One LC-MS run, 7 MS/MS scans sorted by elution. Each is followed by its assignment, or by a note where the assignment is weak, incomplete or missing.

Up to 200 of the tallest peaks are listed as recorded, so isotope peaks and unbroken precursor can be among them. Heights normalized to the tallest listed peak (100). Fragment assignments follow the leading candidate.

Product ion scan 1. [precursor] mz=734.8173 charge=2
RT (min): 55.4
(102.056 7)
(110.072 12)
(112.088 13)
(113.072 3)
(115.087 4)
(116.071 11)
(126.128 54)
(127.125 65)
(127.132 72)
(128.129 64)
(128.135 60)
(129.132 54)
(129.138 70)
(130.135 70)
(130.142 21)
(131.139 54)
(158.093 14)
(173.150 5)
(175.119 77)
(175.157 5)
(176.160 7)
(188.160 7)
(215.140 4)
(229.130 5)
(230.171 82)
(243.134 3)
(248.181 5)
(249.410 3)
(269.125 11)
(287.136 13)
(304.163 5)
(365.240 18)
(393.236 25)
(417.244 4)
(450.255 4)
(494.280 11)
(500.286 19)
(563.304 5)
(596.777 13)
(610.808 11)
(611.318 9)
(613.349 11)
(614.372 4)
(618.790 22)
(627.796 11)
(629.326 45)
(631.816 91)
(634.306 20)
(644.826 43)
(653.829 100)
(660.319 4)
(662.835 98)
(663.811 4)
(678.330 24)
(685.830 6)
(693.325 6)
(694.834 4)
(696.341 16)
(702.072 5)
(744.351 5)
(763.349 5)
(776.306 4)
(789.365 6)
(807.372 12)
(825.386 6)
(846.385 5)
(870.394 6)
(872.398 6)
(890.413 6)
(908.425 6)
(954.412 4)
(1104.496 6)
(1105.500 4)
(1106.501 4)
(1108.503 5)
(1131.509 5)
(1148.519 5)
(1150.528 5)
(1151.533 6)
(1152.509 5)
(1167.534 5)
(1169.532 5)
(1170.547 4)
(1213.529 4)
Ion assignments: 175.119 -> y1+, 304.163 -> y2+, 417.244 -> y3+, 693.325 -> y5+, 393.236 -> b1+, 494.280 -> b2+, 776.306 -> b4+, 158.093 -> y1-NH3+, 287.136 -> y2-NH3+, 500.286 -> y4-CH4SO+, 629.326 -> y5-CH4SO+, 744.351 -> y6-CH4SO+, 563.304 -> b3-H3PO4+, 678.330 -> b4-H3PO4+, 807.372 -> b5-H3PO4+, 954.412 -> b6-H3PO4+, 365.240 -> a1+, 685.830 -> prec-H3PO4++, 102.056 -> imm E, 112.088 -> imm R-NH3, 230.171 -> cleaved tag, 126.128 -> tag reporter, 127.125 -> tag reporter, 127.132 -> tag reporter, 128.129 -> tag reporter, 128.135 -> tag reporter, 129.132 -> tag reporter, 129.138 -> tag reporter, 130.135 -> tag reporter, 130.142 -> tag reporter, 131.139 -> tag reporter
Interpretation: (tmt)-YTS(ph)DEM(ox)LER - 98%

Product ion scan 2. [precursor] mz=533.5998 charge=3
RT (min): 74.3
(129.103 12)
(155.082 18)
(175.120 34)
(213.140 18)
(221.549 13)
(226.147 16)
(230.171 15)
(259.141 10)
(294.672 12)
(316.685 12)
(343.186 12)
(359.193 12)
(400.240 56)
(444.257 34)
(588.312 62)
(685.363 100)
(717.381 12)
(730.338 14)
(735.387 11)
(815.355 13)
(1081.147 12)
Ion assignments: 175.120 -> y1+, 444.257 -> y4+, 588.312 -> y6+, 685.363 -> y7+, 343.186 -> y7++, 815.355 -> b5+, 259.141 -> y2-NH3+, 400.240 -> b2-H3PO4+, 717.381 -> b5-H3PO4+, 155.082 -> internal-PG, 230.171 -> cleaved tag
Interpretation: (tmt)-TS(ph)PYGVPGSPATR - 85% / (tmt)-T(ph)SPYGVPGSPATR - 10%
The site of the modification is ambiguous.

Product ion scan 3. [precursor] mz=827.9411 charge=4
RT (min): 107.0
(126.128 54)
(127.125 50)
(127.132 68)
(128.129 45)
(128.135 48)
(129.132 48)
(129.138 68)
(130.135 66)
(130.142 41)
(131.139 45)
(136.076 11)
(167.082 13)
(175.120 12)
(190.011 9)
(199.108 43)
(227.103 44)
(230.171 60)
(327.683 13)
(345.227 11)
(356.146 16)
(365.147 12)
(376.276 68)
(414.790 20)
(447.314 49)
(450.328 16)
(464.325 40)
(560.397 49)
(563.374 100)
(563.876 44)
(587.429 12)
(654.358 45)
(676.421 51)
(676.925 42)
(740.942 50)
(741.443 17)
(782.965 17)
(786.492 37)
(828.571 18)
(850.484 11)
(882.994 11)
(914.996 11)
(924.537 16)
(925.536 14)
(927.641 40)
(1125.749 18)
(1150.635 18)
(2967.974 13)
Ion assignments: 376.276 -> y1+, 447.314 -> y2+, 560.397 -> y3+, 345.227 -> y4++, 786.492 -> y5+, 587.429 -> b1+, 414.790 -> b3++, 927.641 -> b4+, 464.325 -> b4++, 1125.749 -> b6+, 563.374 -> b6++, 676.421 -> b8++, 740.942 -> b9++, 914.996 -> b12++, 199.108 -> internal-PT, 227.103 -> internal-PE, 356.146 -> internal-PEE, 230.171 -> cleaved tag, 126.128 -> tag reporter, 127.125 -> tag reporter, 127.132 -> tag reporter, 128.129 -> tag reporter, 128.135 -> tag reporter, 129.132 -> tag reporter, 129.138 -> tag reporter, 130.135 -> tag reporter, 130.142 -> tag reporter, 131.139 -> tag reporter, 563.876 -> b6++ M+1, 676.925 -> b8++ M+1, 741.443 -> b9++ M+1
Interpretation: (tmt)-K(tmt)LQVPTPEEM(ox)SNLTPESS(ph)PELAK(tmt) - 60% / (tmt)-K(tmt)LQVPTPEEM(ox)SNLT(ph)PESSPELAK(tmt) - 20% / (tmt)-K(tmt)LQVPTPEEM(ox)SNLTPES(ph)SPELAK(tmt) - 15%
The site of the modification is ambiguous.

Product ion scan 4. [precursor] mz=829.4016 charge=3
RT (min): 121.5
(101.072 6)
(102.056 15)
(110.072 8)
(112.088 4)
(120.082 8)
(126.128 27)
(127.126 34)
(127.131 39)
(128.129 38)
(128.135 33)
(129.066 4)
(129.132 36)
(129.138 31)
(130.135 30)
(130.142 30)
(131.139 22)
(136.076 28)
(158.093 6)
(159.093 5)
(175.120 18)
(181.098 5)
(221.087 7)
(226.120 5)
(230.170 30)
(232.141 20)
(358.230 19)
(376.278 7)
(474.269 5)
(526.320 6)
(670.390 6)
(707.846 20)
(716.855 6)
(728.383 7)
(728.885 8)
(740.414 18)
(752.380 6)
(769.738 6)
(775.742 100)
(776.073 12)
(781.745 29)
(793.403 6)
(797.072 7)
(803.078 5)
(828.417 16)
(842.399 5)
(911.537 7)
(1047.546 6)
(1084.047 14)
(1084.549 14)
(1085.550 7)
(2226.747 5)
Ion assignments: 175.120 -> y1+, 232.141 -> y2+, 181.098 -> y3++, 474.269 -> y4+, 358.230 -> b1+, 158.093 -> y1-NH3+, 670.390 -> y6-CH4SO+, 911.537 -> y8-CH4SO+, 526.320 -> b3-H3PO4+, 740.414 -> b5-H3PO4+, 101.072 -> imm Q, 102.056 -> imm E, 112.088 -> imm R-NH3, 230.170 -> cleaved tag, 126.128 -> tag reporter, 127.126 -> tag reporter, 127.131 -> tag reporter, 128.129 -> tag reporter, 128.135 -> tag reporter, 129.132 -> tag reporter, 129.138 -> tag reporter, 130.135 -> tag reporter, 130.142 -> tag reporter, 131.139 -> tag reporter
Interpretation: (tmt)-QVS(ph)VDEERSGDIQM(ox)LLEGR - 90%

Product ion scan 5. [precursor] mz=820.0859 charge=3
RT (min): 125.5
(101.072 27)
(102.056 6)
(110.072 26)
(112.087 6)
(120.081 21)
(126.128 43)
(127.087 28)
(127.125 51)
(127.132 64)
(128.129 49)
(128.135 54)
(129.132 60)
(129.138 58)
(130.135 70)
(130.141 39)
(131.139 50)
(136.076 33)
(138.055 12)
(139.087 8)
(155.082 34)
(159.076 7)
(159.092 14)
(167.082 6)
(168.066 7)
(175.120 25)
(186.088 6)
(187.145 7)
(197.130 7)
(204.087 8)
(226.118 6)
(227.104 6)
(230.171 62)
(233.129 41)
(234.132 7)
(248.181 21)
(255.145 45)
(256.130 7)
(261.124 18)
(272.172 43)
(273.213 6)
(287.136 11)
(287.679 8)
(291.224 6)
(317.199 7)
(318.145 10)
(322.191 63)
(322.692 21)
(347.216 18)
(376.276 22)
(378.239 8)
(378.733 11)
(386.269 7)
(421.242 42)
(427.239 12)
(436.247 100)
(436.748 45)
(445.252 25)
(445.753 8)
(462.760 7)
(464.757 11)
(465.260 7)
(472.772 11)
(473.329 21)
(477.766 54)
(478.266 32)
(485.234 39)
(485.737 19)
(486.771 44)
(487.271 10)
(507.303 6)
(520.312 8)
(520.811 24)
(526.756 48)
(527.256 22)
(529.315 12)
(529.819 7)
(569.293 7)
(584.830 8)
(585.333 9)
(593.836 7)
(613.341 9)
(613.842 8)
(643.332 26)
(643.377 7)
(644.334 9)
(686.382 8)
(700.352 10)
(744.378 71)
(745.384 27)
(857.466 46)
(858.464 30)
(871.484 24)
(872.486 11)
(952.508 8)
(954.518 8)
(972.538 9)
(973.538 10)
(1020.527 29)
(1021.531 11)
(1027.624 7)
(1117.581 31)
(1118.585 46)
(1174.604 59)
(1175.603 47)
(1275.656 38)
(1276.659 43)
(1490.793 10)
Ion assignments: 175.120 -> y1+, 272.172 -> y2+, 643.332 -> y5+, 744.378 -> y6+, 857.466 -> y7+, 1020.527 -> y8+, 1117.581 -> y9+, 1174.604 -> y10+, 1275.656 -> y11+, 386.269 -> b1+, 287.679 -> b3++, 485.234 -> b6++, 255.145 -> y2-NH3+, 643.377 -> b4-H3PO4+, 322.191 -> b4-H3PO4++, 378.733 -> b5-H3PO4++, 871.484 -> b6-H3PO4+, 436.247 -> b6-H3PO4++, 972.538 -> b7-H3PO4+, 486.771 -> b7-H3PO4++, 526.756 -> b7-H2O++, 593.836 -> b9-H3PO4++, 127.087 -> internal-GP-CO, 155.082 -> internal-GP, 159.076 -> internal-TG, 186.088 -> internal-GQ, 233.129 -> internal-PY-CO, 256.130 -> internal-TGP, 261.124 -> internal-PY, 287.136 -> internal-TGQ, 318.145 -> internal-GPY, 101.072 -> imm Q, 112.087 -> imm R-NH3, 136.076 -> imm Y, 159.092 -> imm W, 230.171 -> cleaved tag, 126.128 -> tag reporter, 127.125 -> tag reporter, 127.132 -> tag reporter, 128.129 -> tag reporter, 128.135 -> tag reporter, 129.132 -> tag reporter, 129.138 -> tag reporter, 130.135 -> tag reporter, 130.141 -> tag reporter, 131.139 -> tag reporter, 234.132 -> internal-PY-CO M+1, 322.692 -> b4-H3PO4++ M+1, 436.748 -> b6-H3PO4++ M+1, 485.737 -> b6++ M+1, 487.271 -> b7-H3PO4++ M+1, 527.256 -> b7-H2O++ M+1, 644.334 -> y5+ M+1, 745.384 -> y6+ M+1, 858.464 -> y7+ M+1, 872.486 -> b6-H3PO4+ M+1, 973.538 -> b7-H3PO4+ M+1, 1021.531 -> y8+ M+1, 1175.603 -> y10+ M+1, 1276.659 -> y11+ M+1
Interpretation: (tmt)-RTSS(ph)LDTITGPYLTGQWPR - 80% / (tmt)-RTS(ph)SLDTITGPYLTGQWPR - 10%
The site of the modification is ambiguous.

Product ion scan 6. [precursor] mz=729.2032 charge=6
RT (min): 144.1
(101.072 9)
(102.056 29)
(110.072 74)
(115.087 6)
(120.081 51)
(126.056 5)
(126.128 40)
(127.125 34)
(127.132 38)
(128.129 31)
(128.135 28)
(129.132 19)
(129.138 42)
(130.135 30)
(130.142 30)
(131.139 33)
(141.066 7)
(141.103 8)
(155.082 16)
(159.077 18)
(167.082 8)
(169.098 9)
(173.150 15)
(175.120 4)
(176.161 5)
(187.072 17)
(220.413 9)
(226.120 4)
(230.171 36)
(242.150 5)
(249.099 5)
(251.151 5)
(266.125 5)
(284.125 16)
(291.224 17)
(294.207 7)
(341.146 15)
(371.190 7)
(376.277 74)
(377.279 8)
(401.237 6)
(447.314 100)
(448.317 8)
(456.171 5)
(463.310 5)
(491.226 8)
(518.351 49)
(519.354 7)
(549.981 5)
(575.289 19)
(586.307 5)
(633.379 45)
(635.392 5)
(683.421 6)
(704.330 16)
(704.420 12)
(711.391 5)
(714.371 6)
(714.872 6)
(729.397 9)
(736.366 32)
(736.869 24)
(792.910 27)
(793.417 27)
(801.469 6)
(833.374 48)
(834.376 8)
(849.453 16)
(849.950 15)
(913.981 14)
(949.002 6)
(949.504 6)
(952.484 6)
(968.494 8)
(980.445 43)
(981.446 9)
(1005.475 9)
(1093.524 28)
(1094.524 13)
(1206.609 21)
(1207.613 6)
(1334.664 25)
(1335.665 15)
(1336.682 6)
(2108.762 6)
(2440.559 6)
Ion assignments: 376.277 -> y1+, 447.314 -> y2+, 518.351 -> y3+, 633.379 -> y4+, 704.420 -> y5+, 801.469 -> y6+, 401.237 -> y6++, 575.289 -> b3+, 704.330 -> b4+, 833.374 -> b5+, 980.445 -> b6+, 1093.524 -> b7+, 1206.609 -> b8+, 1334.664 -> b9+, 736.366 -> b10++, 792.910 -> b11++, 849.453 -> b12++, 949.002 -> b14++, 141.103 -> internal-AP-CO, 155.082 -> internal-GP, 159.077 -> internal-AD-CO, 169.098 -> internal-AP, 187.072 -> internal-AD, 226.120 -> internal-GPA, 242.150 -> internal-IQ, 251.151 -> internal-HL, 266.125 -> internal-QH, 284.125 -> internal-PAD, 341.146 -> internal-DGPA, 101.072 -> imm Q, 102.056 -> imm E, 110.072 -> imm H, 120.081 -> imm F, 230.171 -> cleaved tag, 126.128 -> tag reporter, 127.125 -> tag reporter, 127.132 -> tag reporter, 128.129 -> tag reporter, 128.135 -> tag reporter, 129.132 -> tag reporter, 129.138 -> tag reporter, 130.135 -> tag reporter, 130.142 -> tag reporter, 131.139 -> tag reporter, 377.279 -> y1+ M+1, 448.317 -> y2+ M+1, 519.354 -> y3+ M+1, 736.869 -> b10++ M+1, 793.417 -> b11++ M+1, 834.376 -> b5+ M+1, 849.950 -> b12++ M+1, 949.504 -> b14++ M+1, 981.446 -> b6+ M+1, 1094.524 -> b7+ M+1, 1207.613 -> b8+ M+1, 1335.665 -> b9+ M+1
Interpretation: (tmt)-TEDEEFLIQHLLQAPS(ph)PPRTSGADGLVGEDGPADAAK(tmt) - 70% / (tmt)-TEDEEFLIQHLLQAPSPPRTS(ph)GADGLVGEDGPADAAK(tmt) - 20% / (tmt)-TEDEEFLIQHLLQAPSPPRT(ph)SGADGLVGEDGPADAAK(tmt) - 10%
The site of the modification is ambiguous.

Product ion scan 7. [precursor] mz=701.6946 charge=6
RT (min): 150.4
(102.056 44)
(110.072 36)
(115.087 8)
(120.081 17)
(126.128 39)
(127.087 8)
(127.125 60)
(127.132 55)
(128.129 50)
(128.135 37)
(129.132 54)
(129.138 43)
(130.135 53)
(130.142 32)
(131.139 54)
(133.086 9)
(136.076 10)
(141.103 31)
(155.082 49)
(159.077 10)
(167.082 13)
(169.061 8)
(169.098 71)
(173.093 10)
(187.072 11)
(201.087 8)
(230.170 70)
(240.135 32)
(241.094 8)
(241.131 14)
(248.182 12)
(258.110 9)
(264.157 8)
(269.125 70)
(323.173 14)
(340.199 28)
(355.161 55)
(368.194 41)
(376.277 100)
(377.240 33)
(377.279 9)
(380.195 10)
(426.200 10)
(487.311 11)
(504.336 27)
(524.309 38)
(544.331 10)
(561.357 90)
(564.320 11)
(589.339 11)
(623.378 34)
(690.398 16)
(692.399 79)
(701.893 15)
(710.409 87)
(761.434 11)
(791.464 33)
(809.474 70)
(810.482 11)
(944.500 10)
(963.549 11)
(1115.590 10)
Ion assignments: 376.277 -> y1+, 504.336 -> y2+, 561.357 -> y3+, 690.398 -> y4+, 761.434 -> y5+, 1115.590 -> y9+, 377.240 -> b1+, 524.309 -> b2+, 623.378 -> b3+, 710.409 -> b4+, 809.474 -> b5+, 963.549 -> b7+, 487.311 -> y2-NH3+, 544.331 -> y3-NH3+, 692.399 -> b4-H2O+, 791.464 -> b5-H2O+, 127.087 -> internal-PG-CO, 141.103 -> internal-PA-CO, 155.082 -> internal-PG, 159.077 -> internal-EG-CO, 169.061 -> internal-EG-H2O, 169.098 -> internal-PA, 173.093 -> internal-AT, 187.072 -> internal-EG, 201.087 -> internal-AE, 240.135 -> internal-PAA, 258.110 -> internal-AAD, 269.125 -> internal-PGN, 323.173 -> internal-PGPA, 355.161 -> internal-PAAD, 368.194 -> internal-VPGN, 426.200 -> internal-PAADA, 102.056 -> imm E, 120.081 -> imm F, 230.170 -> cleaved tag, 126.128 -> tag reporter, 127.125 -> tag reporter, 127.132 -> tag reporter, 128.129 -> tag reporter, 128.135 -> tag reporter, 129.132 -> tag reporter, 129.138 -> tag reporter, 130.135 -> tag reporter, 130.142 -> tag reporter, 131.139 -> tag reporter, 377.279 -> y1+ M+1, 810.482 -> b5+ M+1
Interpretation: (tmt)-FFVSVPGNVLATLNGSVLDS(ph)PSEGPGPAAPAADAEGQK(tmt) - 50% / (tmt)-FFVSVPGNVLAT(ph)LNGSVLDSPSEGPGPAAPAADAEGQK(tmt) - 15% / (tmt)-FFVSVPGNVLATLNGS(ph)VLDSPSEGPGPAAPAADAEGQK(tmt) - 15% / (tmt)-FFVSVPGNVLATLNGSVLDSPS(ph)EGPGPAAPAADAEGQK(tmt) - 10%
The site of the modification is ambiguous.

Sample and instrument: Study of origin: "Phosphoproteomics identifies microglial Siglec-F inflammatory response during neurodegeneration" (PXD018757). The specimen is from Mus musculus. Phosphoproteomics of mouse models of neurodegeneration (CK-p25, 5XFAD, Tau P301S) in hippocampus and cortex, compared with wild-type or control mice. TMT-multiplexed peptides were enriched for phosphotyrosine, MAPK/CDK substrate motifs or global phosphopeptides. For digestion, trypsin was used. Dissociation method: HCD.